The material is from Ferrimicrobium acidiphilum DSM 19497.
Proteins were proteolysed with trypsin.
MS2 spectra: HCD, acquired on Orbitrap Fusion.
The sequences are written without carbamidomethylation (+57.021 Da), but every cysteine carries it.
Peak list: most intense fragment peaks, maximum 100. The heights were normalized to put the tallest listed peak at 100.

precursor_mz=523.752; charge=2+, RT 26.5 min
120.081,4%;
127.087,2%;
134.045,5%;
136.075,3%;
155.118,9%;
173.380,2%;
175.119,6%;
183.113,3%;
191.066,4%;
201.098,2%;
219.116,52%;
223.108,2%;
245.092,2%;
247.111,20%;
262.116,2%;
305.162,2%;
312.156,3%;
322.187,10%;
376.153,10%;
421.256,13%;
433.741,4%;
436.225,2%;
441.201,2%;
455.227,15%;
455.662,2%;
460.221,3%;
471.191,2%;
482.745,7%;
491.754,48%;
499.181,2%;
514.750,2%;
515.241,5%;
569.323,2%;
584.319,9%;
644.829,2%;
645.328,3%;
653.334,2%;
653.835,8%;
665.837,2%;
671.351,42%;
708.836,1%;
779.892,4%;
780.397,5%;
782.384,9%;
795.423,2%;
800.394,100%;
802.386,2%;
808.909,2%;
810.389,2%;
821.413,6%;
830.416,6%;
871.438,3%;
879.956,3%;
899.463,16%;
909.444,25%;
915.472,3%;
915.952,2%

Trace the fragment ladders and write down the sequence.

The neutral mass of the precursor (m/z 523.752, 2+) is 1045.489 Da.

The y series goes from the C-terminus, and its starting value is water plus a proton (19.018):
y1 175.119: +156.101 = R
y2 322.187: +147.068 = F
y3 421.256: +99.069 = V
y4 584.319: +163.063 = Y
y5 671.351: +87.032 = S
y6 800.394: +129.043 = E
y7 899.463: +99.069 = V
Delta (MH+ - last y): 147.03 = M(+15.99)

Start at 1.007 (a proton) and follow the b series from the N-terminus:
b2 247.111: +246.104 = a gap (could be M(+15.99) + V, in either order)
b3 376.153: +129.042 = E

Matched to M[Oxidation]VESYVFR, 1045.490 Da calc.

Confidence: 99%
Interpreted peaks:
120.081	F immonium
136.075	Y immonium
175.119	y1
183.113	b2-CH4SO
219.116	a2
247.111	b2
305.162	y2-NH3
312.156	b3-CH4SO
322.187	y2
376.153	b3
421.256	y3
491.754	prec-CH4SO 2+
514.750	prec-H2O 2+
515.241	prec-NH3 2+
584.319	y4
653.334	y5-H2O
671.351	y5
782.384	y6-H2O
800.394	y6
899.463	y7